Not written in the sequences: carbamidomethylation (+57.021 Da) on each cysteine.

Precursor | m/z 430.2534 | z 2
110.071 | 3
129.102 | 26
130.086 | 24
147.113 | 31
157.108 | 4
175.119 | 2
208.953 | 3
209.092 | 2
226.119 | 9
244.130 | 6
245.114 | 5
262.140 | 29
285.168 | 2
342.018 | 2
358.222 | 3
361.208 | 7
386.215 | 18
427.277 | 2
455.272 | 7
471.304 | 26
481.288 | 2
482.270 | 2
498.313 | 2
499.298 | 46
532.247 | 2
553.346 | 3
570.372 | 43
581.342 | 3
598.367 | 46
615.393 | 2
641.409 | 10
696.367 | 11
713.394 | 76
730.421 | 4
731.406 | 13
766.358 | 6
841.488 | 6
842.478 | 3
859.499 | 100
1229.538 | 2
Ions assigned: {"147.113": "y1 +K", "262.140": "y2 +D", "361.208": "y3 +V", "285.168": "b2 +RQ", "386.215": "b3 +T", "499.298": "b4 +I", "598.367": "b5 +V", "713.394": "b6 +D", "129.102": "y1-H2O", "130.086": "y1-NH3", "244.130": "y2-H2O", "245.114": "y2-NH3", "481.288": "b4-H2O", "482.270": "b4-NH3", "581.342": "b5-NH3", "696.367": "b6-NH3", "358.222": "a3", "471.304": "a4", "570.372": "a5", "859.499": "precursor"}
Proposed peptide: RQTIVDK, probability 99%
Mods: none | Molecular formula: C36H66N12O12 | Monoisotopic mass: 858.4923 Da | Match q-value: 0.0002 | Termini: one end was not made by the enzyme | Residues the ladder does not order: R1-Q2

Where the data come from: Digestion was done with trypsin. Spectra were acquired on Orbitrap Exploris 480.